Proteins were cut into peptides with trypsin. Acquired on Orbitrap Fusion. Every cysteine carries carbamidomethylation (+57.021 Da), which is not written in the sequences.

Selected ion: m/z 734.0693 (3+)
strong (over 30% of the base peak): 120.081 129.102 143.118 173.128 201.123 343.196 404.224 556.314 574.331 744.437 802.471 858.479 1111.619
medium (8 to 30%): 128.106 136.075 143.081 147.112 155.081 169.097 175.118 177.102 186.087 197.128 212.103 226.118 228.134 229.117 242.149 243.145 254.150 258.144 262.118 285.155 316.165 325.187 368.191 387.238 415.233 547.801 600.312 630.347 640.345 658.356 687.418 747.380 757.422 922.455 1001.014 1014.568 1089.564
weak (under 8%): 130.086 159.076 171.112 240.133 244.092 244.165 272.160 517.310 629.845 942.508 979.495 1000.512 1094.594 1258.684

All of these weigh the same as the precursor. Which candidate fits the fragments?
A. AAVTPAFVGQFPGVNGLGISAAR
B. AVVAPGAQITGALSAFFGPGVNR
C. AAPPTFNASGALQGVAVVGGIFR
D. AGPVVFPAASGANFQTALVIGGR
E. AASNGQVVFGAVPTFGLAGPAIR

A, namely AAVTPAFVGQFPGVNGLGISAAR. b and y ion matches: 19 for A, 2 for B, 3 for C, 3 for D and 2 for E.

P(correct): 0.99
Annotation:
ion	m/z
Imm-F	120.081
b2	143.081
internal-AV-CO	143.118
internal-PG	155.081
internal-SA	159.076
internal-PA	169.097
internal-AV	171.112
internal-VT-CO	173.128
y1	175.118
internal-GQ	186.087
internal-VT	201.123
internal-GLG	228.134
internal-GIS-H2O	240.133
b3	242.149
internal-PGV	254.150
internal-GIS	258.144
internal-AVT	272.160
internal-VGQ	285.155
internal-PAF	316.165
b4-H2O	325.187
b4	343.196
internal-PGVN	368.191
y4	404.224
internal-PAFV	415.233
y5	517.310
y12-NH3 2+	547.801
y12 2+	556.314
y6	574.331
internal-PAFVGQ	600.312
y13 2+	629.845
b7-H2O	640.345
b7	658.356
y7	687.418
y8	744.437
b8	757.422
y9	858.479
b10	942.508
y11	1014.568
b11	1089.564
y12-NH3	1094.594
y12	1111.619
y13	1258.684